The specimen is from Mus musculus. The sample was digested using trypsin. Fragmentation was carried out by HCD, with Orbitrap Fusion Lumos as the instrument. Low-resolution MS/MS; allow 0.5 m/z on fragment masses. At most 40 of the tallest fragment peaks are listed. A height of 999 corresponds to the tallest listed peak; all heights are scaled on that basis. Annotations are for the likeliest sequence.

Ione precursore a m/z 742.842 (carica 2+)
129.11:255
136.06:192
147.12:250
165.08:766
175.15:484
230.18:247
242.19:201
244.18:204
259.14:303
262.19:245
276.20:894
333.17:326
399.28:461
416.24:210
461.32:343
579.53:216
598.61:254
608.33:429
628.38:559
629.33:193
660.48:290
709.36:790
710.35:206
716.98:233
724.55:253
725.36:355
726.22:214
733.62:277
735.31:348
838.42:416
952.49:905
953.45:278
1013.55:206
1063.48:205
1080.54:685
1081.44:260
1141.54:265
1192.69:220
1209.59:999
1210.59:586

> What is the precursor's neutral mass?
Neutral mass: 1483.669 Da; formula: (m/z − 1.00728) × 2.

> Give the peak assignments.
mz,ion
175.15,y1 +R
262.19,y2 +S
333.17,y3 +A
461.32,y4 +Q
608.33,y5 +F
709.36,y6 +T
838.42,y7 +E
952.49,y8 +N
1080.54,y9 +Q
1209.59,y10 +E
276.20,b2 +FQ
244.18,y2-H2O
1063.48,y9-NH3
660.48,y11-H2O(2+)
259.14,b2-NH3
733.62,precursor-H2O(2+)
710.35,y6+i
953.45,y8+i
1081.44,y9+i
1210.59,y10+i

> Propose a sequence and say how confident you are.
- FQEQNETFQASR	99%

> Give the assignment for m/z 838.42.
The identity of the m/z 838.42 peak is y7: the last 7 residues (ETFQASR), charge 1+.

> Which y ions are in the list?
y1, y2, y3, y4, y5, y6, y7, y8, y9 and y10.